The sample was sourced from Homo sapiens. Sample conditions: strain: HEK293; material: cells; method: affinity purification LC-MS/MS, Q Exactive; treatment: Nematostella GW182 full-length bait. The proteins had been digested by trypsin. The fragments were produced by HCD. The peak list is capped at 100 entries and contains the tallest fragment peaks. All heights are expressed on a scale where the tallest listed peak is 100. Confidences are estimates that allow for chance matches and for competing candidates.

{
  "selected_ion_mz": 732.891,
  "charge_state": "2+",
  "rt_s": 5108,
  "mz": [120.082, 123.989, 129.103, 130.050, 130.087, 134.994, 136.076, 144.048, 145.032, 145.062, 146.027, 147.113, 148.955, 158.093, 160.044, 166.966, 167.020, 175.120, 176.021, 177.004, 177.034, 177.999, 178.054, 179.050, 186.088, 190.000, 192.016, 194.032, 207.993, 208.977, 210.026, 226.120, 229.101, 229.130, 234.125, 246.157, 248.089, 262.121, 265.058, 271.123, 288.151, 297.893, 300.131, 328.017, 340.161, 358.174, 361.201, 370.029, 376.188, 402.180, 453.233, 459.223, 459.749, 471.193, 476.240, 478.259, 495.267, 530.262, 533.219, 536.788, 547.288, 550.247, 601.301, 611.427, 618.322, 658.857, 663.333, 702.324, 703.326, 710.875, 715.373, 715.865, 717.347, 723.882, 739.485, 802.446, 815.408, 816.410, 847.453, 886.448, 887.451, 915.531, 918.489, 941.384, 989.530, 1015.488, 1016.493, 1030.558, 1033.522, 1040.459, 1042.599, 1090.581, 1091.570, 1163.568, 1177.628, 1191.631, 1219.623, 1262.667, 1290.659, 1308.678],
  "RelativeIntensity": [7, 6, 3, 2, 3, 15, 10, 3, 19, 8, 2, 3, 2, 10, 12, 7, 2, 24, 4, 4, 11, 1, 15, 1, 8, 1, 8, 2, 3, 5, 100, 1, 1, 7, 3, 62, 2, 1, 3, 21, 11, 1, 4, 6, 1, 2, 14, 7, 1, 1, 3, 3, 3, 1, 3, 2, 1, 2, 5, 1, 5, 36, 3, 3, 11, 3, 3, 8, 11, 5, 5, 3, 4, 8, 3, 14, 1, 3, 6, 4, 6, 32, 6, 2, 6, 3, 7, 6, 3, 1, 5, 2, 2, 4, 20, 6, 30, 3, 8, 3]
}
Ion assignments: 120.082: Imm-F, 158.093: y1-NH3, 175.120: y1, 229.130: y2-NH3, 246.157: y2, 271.123: b2-NH3, 288.151: b2, 358.174: y3-NH3, 376.188: FDL internal, 459.223: y4-NH3, 459.749: b8(2+), 495.267: b9(2+), 530.262: y5-NH3, 533.219: b4-NH3, 536.788: b10-H2O(2+), 547.288: y5, 550.247: b4, 601.301: y6-NH3, 618.322: y6, 658.857: y12-NH3(2+), 663.333: b5, 717.347: b6-NH3, 723.882: prec-H2O(2+), 802.446: y8, 847.453: b7, 915.531: y9, 918.489: b8, 989.530: b9, 1030.558: y10, 1090.581: b10, 1177.628: y11, 1191.631: a11, 1219.623: b11, 1262.667: a12, 1290.659: b12
Best match: MRFDLALAATEAR
ID confidence: high, 99%
Modified residues: none
Monoisotopic mass: 1463.7555 Da
From protein: RNA polymerase-associated protein CTR9 homolog (CTR9, Q6PD62)
Location: 803-815
Taxon: Homo sapiens
Measured neutral mass: 1463.767 Da